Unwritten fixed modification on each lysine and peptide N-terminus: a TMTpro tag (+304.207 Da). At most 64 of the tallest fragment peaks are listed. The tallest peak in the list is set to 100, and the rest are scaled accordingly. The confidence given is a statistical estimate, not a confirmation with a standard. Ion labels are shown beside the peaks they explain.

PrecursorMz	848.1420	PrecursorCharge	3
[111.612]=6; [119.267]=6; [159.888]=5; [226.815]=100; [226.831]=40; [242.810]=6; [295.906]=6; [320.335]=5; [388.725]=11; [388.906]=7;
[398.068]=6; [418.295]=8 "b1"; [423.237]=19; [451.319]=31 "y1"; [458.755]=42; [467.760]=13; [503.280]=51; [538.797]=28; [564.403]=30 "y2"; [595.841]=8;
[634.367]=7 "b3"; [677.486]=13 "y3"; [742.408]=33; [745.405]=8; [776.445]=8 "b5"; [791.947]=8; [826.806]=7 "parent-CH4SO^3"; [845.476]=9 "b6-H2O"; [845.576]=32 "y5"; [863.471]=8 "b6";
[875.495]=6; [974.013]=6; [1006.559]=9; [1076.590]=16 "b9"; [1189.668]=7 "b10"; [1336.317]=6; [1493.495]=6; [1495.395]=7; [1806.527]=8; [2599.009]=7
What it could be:
- ITDAASAAALMTEM[+15.9949]PAIIK: 65%
- ITDAASAAALM[+15.9949]TEMPAIIK: 35%
These differ only in where the modification sits.

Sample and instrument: Proteins were cut into peptides with trypsin. The peptides were measured on Orbitrap Fusion Lumos.